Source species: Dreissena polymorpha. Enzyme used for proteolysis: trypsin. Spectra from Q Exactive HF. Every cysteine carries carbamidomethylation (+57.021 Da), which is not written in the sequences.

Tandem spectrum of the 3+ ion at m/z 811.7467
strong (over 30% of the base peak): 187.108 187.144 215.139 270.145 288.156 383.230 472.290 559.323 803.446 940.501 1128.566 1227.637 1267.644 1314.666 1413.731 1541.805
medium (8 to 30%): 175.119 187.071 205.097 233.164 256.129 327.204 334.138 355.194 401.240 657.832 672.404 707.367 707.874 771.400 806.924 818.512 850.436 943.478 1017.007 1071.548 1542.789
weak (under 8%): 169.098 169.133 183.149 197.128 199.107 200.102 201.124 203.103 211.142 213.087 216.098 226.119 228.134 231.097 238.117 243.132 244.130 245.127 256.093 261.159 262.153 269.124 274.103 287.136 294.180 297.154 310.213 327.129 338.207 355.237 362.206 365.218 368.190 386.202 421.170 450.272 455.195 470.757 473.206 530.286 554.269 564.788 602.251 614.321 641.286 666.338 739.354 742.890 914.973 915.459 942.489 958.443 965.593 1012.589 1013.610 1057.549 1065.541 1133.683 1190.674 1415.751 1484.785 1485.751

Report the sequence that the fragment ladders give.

The precursor m/z of 811.7467 at charge 3+ translates to a neutral mass of 2432.218 Da.

y series, reading in from the C-terminus, initial value water plus a proton (19.018):
y1 175.119: +156.101 = R
y2 262.153: +87.034 = S
y4 472.290: +210.137 = a gap that fits L/I + P (order open)
y5 559.323: +87.033 = S
y6 672.404: +113.081 = L/I
y7 803.446: +131.042 = M
y8 940.501: +137.055 = H
y9 1071.548: +131.047 = M
y10 1128.566: +57.018 = G
y11 1227.637: +99.071 = V
y12 1314.666: +87.029 = S
y13 1413.731: +99.065 = V
y14 1484.785: +71.054 = A
y15 1541.805: +57.020 = G
Remainder from the last y ion to MH+: 891.42 = residues left unassigned

The b ions, taken from the N-terminus, build up from a proton (1.007):
b2 187.108: +186.101 = a gap that fits S + V (order open)
b3 288.156: +101.048 = T
b4 401.240: +113.084 = L/I

Across the two ladders, b 401.240 to the complement of y 1541.805: 491.19 = residues left unassigned

Result: [gap 186.101]TL[gap 491.19]GAVSVGMHMLS[gap 210.137]SR, incomplete where a mass is shown. Read L as L or I.

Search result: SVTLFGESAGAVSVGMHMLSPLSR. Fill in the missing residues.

SV weighs 186.100, for the gap of 186.101.
FGESA weighs 491.202, for the gap of 491.19.
PL weighs 210.137, for the gap of 210.137.
Total: 2432.219 Da calculated, 2432.218 Da from the precursor.

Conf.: 99%
Labelled peaks:
175.119	y1
262.153	y2
472.290	y4
559.323	y5
672.404	y6
803.446	y7
940.501	y8
470.757	y8++
1071.548	y9
1128.566	y10
564.788	y10++
1227.637	y11
614.321	y11++
1314.666	y12
657.832	y12++
1413.731	y13
707.367	y13++
1484.785	y14
742.890	y14++
1541.805	y15
771.400	y15++
806.924	y16++
850.436	y17++
943.478	y19++
1017.007	y20++
187.108	b2
288.156	b3
401.240	b4
245.127	y2-NH3
228.134	y4-NH3++
169.098	b2-H2O
270.145	b3-H2O
383.230	b4-H2O
183.149	int PL-CO
187.071	int GE
187.144	int TL-CO
197.128	int TL-H2O
200.102	int AGA
201.124	int VT
205.097	int FG
211.142	int PL
215.139	int TL
216.098	int SAG
226.119	int SVG-H2O
233.164	int LF-CO
244.130	int SVG
256.093	int GES-H2O
261.159	int LF
274.103	int GES
287.136	int SAGA
334.138	int FGE
362.206	int TLF
421.170	int FGES
707.874	y13++ isotope